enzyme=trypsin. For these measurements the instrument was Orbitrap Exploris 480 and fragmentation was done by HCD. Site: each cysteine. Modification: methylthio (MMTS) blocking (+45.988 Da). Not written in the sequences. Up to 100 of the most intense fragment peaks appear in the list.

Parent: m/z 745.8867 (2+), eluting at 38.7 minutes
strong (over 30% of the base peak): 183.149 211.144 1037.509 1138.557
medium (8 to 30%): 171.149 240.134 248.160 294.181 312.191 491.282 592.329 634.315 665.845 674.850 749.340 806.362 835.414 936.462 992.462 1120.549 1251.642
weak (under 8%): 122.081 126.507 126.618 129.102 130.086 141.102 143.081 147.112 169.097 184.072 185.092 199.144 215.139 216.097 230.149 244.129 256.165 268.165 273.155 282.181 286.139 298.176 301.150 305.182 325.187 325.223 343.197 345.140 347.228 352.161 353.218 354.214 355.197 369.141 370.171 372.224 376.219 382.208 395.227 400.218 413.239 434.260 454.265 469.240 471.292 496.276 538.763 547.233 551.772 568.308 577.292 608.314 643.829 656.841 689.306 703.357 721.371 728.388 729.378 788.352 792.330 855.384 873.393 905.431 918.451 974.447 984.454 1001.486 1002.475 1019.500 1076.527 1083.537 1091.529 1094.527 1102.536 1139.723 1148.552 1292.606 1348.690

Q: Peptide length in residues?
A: Its length is 15 residues.

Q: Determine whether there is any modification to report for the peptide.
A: No, nothing to report.

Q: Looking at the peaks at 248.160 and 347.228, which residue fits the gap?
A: The observed gap, 99.068, agrees with the residue mass of valine (V), 99.068.

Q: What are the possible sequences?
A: AAPITTTNETGSVTK
Confidence in the match: almost certain, 99%

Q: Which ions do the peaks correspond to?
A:
y1-H2O	129.102
y1-NH3	130.086
internal AP-CO	141.102
b2	143.081
y1	147.112
internal AP	169.097
internal PI-CO	183.149
internal PI	211.144
internal IT	215.139
internal TN	216.097
y2-H2O	230.149
b3	240.134
internal GSV	244.129
y2	248.160
internal API	282.181
internal PIT-H2O	294.181
internal PIT	312.191
a4	325.223
internal TNE	345.140
y3	347.228
b4	353.218
internal PITT	413.239
y4	434.260
b5	454.265
y5	491.282
y6	592.329
y13-H2O²⁺	665.845
y13²⁺	674.850
y7-H2O	703.357
y7	721.371
y8	835.414
y9-H2O	918.451
y9	936.462
y10-H2O	1019.500
y10	1037.509
y11-H2O	1120.549
y11	1138.557
y12	1251.642
y13	1348.690

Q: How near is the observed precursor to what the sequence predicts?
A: m/z calculated: 745.8885. Resulting error: -2.4 ppm.